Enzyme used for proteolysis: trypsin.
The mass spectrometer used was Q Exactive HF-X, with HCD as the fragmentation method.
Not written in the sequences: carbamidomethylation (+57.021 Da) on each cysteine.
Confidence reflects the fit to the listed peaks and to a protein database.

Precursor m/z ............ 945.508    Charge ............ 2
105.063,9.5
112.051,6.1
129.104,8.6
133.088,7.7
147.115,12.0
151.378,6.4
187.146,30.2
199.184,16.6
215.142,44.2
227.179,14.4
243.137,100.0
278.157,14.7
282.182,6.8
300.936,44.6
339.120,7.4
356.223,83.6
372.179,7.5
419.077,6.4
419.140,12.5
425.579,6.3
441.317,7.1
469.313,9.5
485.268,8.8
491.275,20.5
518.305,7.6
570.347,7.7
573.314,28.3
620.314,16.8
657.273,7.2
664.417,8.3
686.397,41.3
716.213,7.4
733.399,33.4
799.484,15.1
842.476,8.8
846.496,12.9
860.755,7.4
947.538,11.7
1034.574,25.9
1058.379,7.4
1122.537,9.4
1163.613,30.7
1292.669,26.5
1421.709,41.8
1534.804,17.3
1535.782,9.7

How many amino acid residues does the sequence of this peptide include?
Length: 16 residues.

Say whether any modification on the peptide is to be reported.
Nope.

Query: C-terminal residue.
K, lysine.

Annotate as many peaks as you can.
mz,ion
147.115,y1+ +K
278.157,y2+ +M
491.275,y4+ +NV
620.314,y5+ +E
733.399,y6+ +L
846.496,y7+ +I
947.538,y8+ +T
1034.574,y9+ +S
1163.613,y10+ +E
1292.669,y11+ +E
1421.709,y12+ +E
1534.804,y13+ +L
243.137,b2+ +LE
356.223,b3+ +L
469.313,b4+ +L
129.104,y1-H2O+
215.142,a2+
199.184,int. LL-CO
227.179,int. LL
372.179,int. LEE
485.268,int. ELLE

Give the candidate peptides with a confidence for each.
1. LELLEEESTILENVMK: 0.99